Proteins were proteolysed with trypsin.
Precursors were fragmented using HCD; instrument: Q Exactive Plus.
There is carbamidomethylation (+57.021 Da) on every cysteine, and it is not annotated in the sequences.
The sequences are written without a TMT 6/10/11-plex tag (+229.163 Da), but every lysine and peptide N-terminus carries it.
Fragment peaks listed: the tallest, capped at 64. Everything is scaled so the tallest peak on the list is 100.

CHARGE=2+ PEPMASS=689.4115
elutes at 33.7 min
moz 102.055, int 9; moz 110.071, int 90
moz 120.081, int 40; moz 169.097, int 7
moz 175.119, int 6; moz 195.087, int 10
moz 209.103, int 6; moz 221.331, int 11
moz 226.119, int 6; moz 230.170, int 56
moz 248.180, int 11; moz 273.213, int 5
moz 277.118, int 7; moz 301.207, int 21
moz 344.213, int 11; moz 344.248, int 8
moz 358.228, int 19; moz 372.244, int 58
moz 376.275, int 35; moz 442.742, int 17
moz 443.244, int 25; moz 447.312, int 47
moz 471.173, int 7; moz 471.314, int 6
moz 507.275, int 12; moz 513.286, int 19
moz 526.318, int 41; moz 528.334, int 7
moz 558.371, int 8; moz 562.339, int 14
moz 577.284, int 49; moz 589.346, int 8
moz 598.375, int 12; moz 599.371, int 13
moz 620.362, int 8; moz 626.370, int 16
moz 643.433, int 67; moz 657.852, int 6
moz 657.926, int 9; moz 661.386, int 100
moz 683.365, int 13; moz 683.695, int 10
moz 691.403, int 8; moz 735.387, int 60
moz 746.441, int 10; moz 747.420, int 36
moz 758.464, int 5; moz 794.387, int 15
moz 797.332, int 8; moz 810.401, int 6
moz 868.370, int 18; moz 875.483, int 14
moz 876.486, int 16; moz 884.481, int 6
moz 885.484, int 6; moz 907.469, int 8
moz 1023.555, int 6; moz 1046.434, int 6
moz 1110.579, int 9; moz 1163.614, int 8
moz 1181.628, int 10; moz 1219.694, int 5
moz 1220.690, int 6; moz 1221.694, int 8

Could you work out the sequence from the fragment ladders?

Taking the precursor at m/z 689.4115 with its charge of 2+, we get a neutral mass of 1376.808 Da.

Reading the y ions from the C-terminus, with water plus a proton (19.018) as the start:
y1 376.275: +357.257 = K(+229.16)
y2 447.312: +71.037 = A
y4 643.433: +196.121 = a gap, perhaps P + V
y5 758.464: +115.031 = D
Last y -> MH+ (whole peptide): 619.35 = an unresolved gap

The b series is read from the N-terminus and starts from a proton (1.007):
b1 344.213: +343.206 = N with the terminal +229.16
b2 507.275: +163.062 = Y
b3 620.362: +113.087 = L/I
b4 735.387: +115.025 = D

These singly charged ions give only part of the sequence: NYLD[196.121]AK. Each L may be isoleucine.

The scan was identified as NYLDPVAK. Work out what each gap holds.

196.121 = PV (calculated 196.121)
Total: 1376.807 Da calculated, 1376.808 Da from the precursor.

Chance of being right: 98%
Assigned peaks: 230.170: intact tag; 344.213: b1; 376.275: y1; 447.312: y2; 507.275: b2; 620.362: b3; 643.433: y4; 735.387: b4; 758.464: y5